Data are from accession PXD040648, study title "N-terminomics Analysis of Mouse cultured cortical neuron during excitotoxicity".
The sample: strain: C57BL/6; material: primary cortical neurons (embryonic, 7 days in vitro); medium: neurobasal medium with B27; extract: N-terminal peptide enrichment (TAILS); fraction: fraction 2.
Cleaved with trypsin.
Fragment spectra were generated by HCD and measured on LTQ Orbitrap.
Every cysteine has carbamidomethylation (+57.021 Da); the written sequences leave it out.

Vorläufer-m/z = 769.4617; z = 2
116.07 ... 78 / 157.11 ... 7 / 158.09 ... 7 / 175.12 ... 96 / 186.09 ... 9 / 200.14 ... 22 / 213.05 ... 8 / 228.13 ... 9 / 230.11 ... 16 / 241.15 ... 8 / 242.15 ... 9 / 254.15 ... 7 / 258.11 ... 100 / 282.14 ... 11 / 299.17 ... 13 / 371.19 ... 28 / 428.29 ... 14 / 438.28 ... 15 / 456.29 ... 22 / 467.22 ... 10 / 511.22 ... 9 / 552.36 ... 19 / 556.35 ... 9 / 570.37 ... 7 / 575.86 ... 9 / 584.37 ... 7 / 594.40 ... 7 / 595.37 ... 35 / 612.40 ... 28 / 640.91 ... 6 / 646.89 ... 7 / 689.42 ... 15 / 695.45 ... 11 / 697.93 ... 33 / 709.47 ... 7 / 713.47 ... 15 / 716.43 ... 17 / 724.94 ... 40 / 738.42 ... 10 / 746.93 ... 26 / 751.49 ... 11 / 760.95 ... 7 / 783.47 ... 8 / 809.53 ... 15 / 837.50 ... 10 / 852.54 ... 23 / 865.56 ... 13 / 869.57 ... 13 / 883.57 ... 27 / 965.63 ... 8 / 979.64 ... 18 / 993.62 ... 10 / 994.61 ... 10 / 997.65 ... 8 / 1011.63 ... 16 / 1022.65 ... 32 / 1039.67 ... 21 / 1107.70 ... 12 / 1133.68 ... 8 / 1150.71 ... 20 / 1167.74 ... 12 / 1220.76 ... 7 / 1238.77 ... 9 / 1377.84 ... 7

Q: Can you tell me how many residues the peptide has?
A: The peptide is 13 residues long.

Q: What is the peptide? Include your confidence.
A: {"(me2)-DNIQGITK(me2)PAIRR": "high"}

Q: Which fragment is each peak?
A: y1+ = 175.12, y5+ = 612.40, y7+ = 869.57, y9+ = 1039.67, y10+ = 1167.74, y10++ = 584.37, y11++ = 640.91, y12++ = 697.93, b2+ = 258.11, b3+ = 371.19, y1-H2O+ = 157.11, y1-NH3+ = 158.09, y5-NH3+ = 595.37, y6-NH3+ = 751.49, y7-NH3+ = 852.54, y8-NH3+ = 965.63, y9-NH3+ = 1022.65, y10-NH3+ = 1150.71, y10-NH3++ = 575.86, y12-NH3+ = 1377.84, y12-NH3++ = 689.42, a1+ = 116.07, a2+ = 230.11, parent-NH3++ = 760.95, int QG = 186.09, int NI-CO = 200.14, int NI = 228.13, int IQ = 242.15, int IQG = 299.17, int GITK(me2) = 428.29, int PAIR = 438.28

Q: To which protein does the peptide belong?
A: Histone H4 (H4c1, P62806), residues 25 to 37.